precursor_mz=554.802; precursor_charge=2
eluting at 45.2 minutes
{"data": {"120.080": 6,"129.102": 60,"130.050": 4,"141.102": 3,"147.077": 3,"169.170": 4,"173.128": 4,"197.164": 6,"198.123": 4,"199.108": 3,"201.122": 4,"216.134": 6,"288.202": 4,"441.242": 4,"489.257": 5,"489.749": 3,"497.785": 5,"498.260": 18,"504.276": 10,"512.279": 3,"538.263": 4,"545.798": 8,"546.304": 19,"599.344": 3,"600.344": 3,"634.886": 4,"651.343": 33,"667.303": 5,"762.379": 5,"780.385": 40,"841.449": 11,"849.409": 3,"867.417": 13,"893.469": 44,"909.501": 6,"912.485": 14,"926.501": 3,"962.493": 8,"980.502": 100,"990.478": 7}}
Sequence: KSLEFSERL
Posterior probability: 0.99
Mods: none
Molecular formula: C49H81N13O16
Calculated mass: 1107.5924 Da
Intensity explained: 57%
Bonds covered: 7 of 8
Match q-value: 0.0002
From protein: cAMP-dependent protein kinase type II-beta regulatory subunit (PRKAR2B, P31323)
Protein's organism: Homo sapiens
Precursor neutral mass: 1107.589 Da
Residues the ladder does not order: S6-E7
Assignments:
980.502  y8
893.469  y7
780.385  y6
651.343  y5
504.276  y4
962.493  y8-H2O
545.798  parent-H2O^2
216.134  b2
120.080  F immonium
489.257  b8^2
762.379  y6-H2O
288.202  y2
201.122  internal-SL
198.123  b2-H2O
173.128  internal-SL-CO
199.108  b2-NH3

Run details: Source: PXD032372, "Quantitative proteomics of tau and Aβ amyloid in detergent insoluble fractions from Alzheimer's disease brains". Material from Homo sapiens was analysed. Conditions of this sample: material: frontal cortex; clinical group: Alzheimer's disease. Digestion enzyme: Lys-N. Spectra were acquired by HCD fragmentation; the instrument was Orbitrap Eclipse.